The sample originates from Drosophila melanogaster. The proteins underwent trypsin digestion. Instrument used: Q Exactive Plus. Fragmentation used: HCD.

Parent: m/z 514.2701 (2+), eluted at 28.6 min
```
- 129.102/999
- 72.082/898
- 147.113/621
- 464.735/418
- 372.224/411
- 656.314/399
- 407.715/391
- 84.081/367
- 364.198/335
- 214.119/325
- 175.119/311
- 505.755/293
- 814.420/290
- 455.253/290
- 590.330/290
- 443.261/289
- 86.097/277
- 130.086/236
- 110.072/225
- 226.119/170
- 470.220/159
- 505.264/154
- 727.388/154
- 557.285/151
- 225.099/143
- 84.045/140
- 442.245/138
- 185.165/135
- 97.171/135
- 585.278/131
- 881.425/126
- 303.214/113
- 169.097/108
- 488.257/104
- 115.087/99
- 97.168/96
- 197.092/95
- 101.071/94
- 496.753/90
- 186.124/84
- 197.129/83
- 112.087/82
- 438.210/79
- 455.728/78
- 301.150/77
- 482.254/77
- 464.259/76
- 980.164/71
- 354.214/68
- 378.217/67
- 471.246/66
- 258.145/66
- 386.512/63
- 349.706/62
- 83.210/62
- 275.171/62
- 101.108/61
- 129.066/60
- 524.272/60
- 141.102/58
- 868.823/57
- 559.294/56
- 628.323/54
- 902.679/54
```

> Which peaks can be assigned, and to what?
147.11 y1 +K, 275.17 y2 +Q, 372.22 y3 +P, 443.26 y4 +A, 590.33 y5 +F, 727.39 y6 +H, 364.20 y6 2+, 814.42 y7 +S, 407.72 y7 2+, 464.74 y8 2+ +N, 214.12 b2 +VN, 301.15 b3 +S, 438.21 b4 +H, 585.28 b5 +F, 656.31 b6 +A, 881.43 b8 +PQ, 129.10 y1-H2O, 130.09 y1-NH3, 258.15 y2-NH3, 354.21 y3-H2O, 455.73 y8-H2O 2+, 197.09 b2-NH3, 186.12 a2, 557.29 a5, 628.32 a6, 505.26 parent-H2O 2+, 505.76 parent-NH3 2+, 141.10 AP-CO internal, 169.10 AP internal, 225.10 SH internal, 226.12 PQ internal, 72.08 immonium V, 84.05 immonium Q-NH3, 84.08 immonium K-NH3, 101.07 immonium Q, 101.11 immonium K, 110.07 immonium H

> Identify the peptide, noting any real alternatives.
VNSHFAPQK
Reliability: 99%

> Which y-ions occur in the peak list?
y1, y2, y3, y4, y5, y6, y7 and y8.

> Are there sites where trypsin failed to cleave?
There are none.

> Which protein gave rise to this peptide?
Glycogen debranching enzyme (CG9485-RB, C7LAB1), residues 302 to 310 (other genes whose proteins hold it: 3).